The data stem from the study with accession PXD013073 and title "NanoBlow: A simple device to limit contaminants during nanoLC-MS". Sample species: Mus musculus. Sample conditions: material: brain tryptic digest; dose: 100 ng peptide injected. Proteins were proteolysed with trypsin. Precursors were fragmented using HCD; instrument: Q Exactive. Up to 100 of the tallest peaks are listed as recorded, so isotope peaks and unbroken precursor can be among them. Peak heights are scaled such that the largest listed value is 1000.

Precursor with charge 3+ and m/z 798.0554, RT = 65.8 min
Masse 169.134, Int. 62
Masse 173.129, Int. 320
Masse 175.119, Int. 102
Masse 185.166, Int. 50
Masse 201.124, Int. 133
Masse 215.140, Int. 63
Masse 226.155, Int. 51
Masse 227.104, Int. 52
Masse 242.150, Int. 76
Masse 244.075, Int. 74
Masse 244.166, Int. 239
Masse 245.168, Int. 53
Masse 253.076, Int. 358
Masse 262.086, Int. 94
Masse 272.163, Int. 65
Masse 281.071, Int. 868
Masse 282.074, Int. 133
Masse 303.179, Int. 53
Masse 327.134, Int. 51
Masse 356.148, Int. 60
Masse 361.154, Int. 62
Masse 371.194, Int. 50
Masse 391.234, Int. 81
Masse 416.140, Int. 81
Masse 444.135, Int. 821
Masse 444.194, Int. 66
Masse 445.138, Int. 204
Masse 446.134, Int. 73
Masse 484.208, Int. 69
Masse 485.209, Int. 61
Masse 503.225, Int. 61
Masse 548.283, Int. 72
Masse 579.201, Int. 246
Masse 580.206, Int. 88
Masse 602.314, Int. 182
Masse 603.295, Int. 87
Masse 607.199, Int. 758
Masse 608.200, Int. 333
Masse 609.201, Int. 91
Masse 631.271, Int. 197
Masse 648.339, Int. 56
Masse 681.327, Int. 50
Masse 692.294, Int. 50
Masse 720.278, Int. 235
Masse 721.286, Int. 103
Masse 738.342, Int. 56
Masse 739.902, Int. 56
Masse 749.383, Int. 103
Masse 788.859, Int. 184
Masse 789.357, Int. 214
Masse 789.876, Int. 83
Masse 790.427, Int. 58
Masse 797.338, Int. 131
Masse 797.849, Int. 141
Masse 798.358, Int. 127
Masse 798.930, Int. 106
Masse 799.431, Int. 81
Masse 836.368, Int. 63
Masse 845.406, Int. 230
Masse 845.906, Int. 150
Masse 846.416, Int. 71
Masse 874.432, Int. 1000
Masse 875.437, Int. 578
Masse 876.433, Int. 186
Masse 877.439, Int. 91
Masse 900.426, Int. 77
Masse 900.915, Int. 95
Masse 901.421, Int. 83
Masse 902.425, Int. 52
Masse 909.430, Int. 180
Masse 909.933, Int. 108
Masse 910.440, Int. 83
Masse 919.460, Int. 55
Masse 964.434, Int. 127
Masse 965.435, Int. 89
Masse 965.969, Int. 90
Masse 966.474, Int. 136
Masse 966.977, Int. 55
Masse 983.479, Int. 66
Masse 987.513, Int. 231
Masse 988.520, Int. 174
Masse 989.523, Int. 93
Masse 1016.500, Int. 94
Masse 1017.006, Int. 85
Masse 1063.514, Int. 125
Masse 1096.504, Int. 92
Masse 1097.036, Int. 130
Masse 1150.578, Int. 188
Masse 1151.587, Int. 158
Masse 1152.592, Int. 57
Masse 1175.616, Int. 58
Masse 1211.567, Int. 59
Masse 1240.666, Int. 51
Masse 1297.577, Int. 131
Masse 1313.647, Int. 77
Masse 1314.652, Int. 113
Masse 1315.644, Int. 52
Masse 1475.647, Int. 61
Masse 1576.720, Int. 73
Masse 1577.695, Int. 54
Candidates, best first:
- SIC(cam)TLQITDTTGSHQFPAMQR (near certain)
Explained intensity: 22%
Bond coverage: 11 of 20
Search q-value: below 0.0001
Source protein: GTP-binding protein Di-Ras2 (Diras2, Q5PR73)
Protein positions: 53-73
Species: Mus musculus
Neutral mass: 2391.144 Da
Order taken from the database: S1-I2, D9-Q15, P17-M19
Identified fragments: y1 at 175.119; y2 at 303.179; y5 at 602.314; y6 at 749.383; y13 at 1475.647; y13++ at 738.342; y14 at 1576.720; y14++ at 788.859; y15++ at 845.406; y16++ at 909.430; y17++ at 965.969; y18++ at 1016.500; y19++ at 1096.504; b2 at 201.124; b3 at 361.154; y16-H2O++ at 900.426; y16-NH3++ at 900.915; b4-H2O at 444.194; a2 at 173.129; y14++ isotope at 789.357; y15++ isotope at 845.906; y16-NH3++ isotope at 901.421; y16++ isotope at 909.933; y16++ 2nd isotope at 910.440; y17++ isotope at 966.474; y17++ 2nd isotope at 966.977; y18++ isotope at 1017.006